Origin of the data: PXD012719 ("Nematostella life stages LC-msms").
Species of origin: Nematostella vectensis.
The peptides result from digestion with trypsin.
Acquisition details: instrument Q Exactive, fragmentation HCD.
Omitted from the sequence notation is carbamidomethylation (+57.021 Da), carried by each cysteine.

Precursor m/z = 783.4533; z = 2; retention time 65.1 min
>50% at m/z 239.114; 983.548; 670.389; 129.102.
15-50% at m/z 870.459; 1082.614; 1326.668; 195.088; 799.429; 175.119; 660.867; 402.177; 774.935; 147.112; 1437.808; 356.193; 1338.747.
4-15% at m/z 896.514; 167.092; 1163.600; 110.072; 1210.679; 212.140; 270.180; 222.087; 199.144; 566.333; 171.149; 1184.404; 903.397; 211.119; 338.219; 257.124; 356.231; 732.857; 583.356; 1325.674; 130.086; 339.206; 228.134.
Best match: KVQQVLAEPGVLER
Estimated confidence: 99%
Modifications: none
Elemental formula: C69H120N20O21
Intensity explained: 55%
Bonds covered: 9 of 13
Source protein: Glutathione synthetase (NEMVEDRAFT_v1g130991, A7STC4)
Protein positions: 316-329
Order taken from the database: P9-E13
Marked peaks:
* 983.548 = y9
* 670.389 = y6
* 870.459 = y8
* 1082.614 = y10
* 799.429 = y7
* 175.119 = y1
* 660.867 = y12-H2O^2
* 774.935 = prec-NH3^2
* 1437.808 = y13
* 356.193 = internal-VQQ
* 1338.747 = y12
* 896.514 = b8
* 1210.679 = y11
* 270.180 = internal-GVL
* 566.333 = b5-NH3
* 338.219 = b3-H2O
* 257.124 = internal-QQ
* 356.231 = b3
* 583.356 = b5
* 339.206 = b3-NH3
* 228.134 = internal-VQ